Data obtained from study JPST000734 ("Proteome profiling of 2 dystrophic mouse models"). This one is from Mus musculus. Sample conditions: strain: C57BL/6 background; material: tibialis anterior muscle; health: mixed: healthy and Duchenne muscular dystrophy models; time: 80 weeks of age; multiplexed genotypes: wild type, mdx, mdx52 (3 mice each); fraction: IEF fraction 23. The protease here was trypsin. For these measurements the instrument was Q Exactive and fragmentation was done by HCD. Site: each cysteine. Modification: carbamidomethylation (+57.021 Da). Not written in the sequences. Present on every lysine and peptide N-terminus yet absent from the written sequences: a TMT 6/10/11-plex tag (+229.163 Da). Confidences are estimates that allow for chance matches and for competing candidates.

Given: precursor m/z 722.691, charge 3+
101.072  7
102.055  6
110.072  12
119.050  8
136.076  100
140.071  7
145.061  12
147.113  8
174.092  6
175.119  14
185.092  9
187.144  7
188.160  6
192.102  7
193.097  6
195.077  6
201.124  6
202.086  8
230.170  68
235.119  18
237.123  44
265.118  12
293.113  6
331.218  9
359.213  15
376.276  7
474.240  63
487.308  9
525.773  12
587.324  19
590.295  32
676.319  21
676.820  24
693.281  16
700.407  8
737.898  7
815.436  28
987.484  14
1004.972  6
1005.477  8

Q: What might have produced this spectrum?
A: EDILDGDEKPTCCR [99%]

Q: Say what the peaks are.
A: 102.055 [imm E], 175.119 [y1], 230.170 [whole tag], 331.218 [a1], 359.213 [b1], 474.240 [b2], 525.773 [y6++], 587.324 [b3], 590.295 [y7++], 676.319 [y9++], 676.820 [y9++ isotope], 693.281 [y5], 700.407 [b4], 815.436 [b5], 987.484 [b7]